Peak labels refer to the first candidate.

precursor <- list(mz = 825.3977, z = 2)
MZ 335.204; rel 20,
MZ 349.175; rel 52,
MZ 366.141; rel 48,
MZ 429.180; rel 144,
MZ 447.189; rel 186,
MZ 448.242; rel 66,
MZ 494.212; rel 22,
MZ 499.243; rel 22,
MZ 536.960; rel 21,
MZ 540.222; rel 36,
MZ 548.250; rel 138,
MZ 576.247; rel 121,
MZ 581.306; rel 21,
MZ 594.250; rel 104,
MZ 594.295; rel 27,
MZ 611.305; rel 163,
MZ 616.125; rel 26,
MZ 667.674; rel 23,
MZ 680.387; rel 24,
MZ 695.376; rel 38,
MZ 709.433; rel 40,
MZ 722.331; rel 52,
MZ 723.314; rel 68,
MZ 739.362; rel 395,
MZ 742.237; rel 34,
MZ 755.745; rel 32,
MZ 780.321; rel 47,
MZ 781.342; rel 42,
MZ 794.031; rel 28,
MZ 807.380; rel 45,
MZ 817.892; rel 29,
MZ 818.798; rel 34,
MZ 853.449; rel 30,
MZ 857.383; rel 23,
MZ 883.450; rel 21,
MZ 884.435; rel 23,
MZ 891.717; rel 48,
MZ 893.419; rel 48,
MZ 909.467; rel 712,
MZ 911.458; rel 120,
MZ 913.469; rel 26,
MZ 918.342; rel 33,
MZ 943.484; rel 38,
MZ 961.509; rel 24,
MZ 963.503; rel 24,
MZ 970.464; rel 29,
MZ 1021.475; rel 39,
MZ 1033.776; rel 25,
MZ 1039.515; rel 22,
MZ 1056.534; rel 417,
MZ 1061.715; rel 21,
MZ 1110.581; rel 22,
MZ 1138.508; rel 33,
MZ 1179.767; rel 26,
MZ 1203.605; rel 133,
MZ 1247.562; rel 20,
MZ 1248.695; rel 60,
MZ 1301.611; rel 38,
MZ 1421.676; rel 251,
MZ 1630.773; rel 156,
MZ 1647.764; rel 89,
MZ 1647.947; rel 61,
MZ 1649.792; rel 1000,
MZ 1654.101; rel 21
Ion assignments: y3 (349.175); b3-H2O (429.180); b3 (447.189); y4 (448.242); b4-H2O (576.247); b4 (594.250); y5 (611.305); y6-NH3 (722.331); b5-H2O (723.314); y6 (739.362); b7-H2O (893.419); y8 (909.467); b8-H2O (1021.475); y9-NH3 (1039.515); y9 (1056.534); y10 (1203.605); b10 (1301.611); y11 (1421.676); precursor (1649.792)
Leading candidate: EVW(+31.99)FFGLQYVDSK (fairly confident, 90%)
Chemical formula: C79H108N16O23
Intensity explained: 69%
Bond coverage: 8 of 12
Residues the ladder does not order: E1-V2, G6-L7, D11-K13

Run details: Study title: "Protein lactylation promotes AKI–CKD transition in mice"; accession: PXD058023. Sample species: Mus musculus. The sample: material: kidney. The sample was digested using trypsin. What were the spectra measured on? timsTOF Pro. The peak lists were processed by MaxQuant, which moves fragments of known charge to their 1+ m/z.